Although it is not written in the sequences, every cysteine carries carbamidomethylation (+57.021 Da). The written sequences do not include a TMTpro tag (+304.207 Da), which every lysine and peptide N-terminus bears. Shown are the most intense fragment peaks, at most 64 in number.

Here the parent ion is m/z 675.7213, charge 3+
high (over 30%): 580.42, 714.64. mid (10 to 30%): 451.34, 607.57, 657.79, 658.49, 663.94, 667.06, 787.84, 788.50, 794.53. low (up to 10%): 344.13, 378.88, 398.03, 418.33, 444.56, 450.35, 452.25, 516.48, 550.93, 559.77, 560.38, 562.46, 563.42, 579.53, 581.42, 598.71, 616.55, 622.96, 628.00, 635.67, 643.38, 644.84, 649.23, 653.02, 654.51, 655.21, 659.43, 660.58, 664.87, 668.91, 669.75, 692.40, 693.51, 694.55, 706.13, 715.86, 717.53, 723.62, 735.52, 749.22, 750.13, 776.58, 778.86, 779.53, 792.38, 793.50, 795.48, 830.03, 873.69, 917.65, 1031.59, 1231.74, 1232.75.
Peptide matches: {"INQQENSLTLEK": 0.99}
Modified residues: only the fixed ones | Mass error: +1.1 ppm | Protein: Centromere protein F (CENPF, P49454) | Position in protein: 544-555 | Precursor neutral mass: 2024.142 Da
Fragment annotation: y1 = 451.34 | y2 = 580.42 | y3 = 693.51 | y4 = 794.53 | b1 = 418.33 | b4 = 788.50 | b6 = 1031.59 | b6++ = 516.48 | b7++ = 559.77 | b8 = 1231.74 | b8++ = 616.55 | b9++ = 667.06 | b10++ = 723.62 | b11++ = 787.84 | y2-H2O = 562.46 | b7-H2O++ = 550.93 | b8-H2O++ = 607.57 | b9-H2O++ = 657.79 | b10-H2O++ = 714.64 | y1 isotope = 452.25 | y2 isotope = 581.42 | y3 isotope = 694.55 | b8 isotope = 1232.75

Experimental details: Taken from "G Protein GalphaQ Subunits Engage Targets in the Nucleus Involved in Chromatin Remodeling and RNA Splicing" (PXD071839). The sample originates from Homo sapiens. Conditions of this sample: strain: HEK293A; material: cells; extract: streptavidin pulldown of biotinylated proteins; multiplexed conditions: Galphaq(Q209L)-TurboID, Galphaq(wild type)-TurboID, TurboID-CaaX control. Protease used: trypsin. The mass spectrometer used was Orbitrap Fusion, with CID as the fragmentation method. Fragment m/z values are accurate only to about 0.5.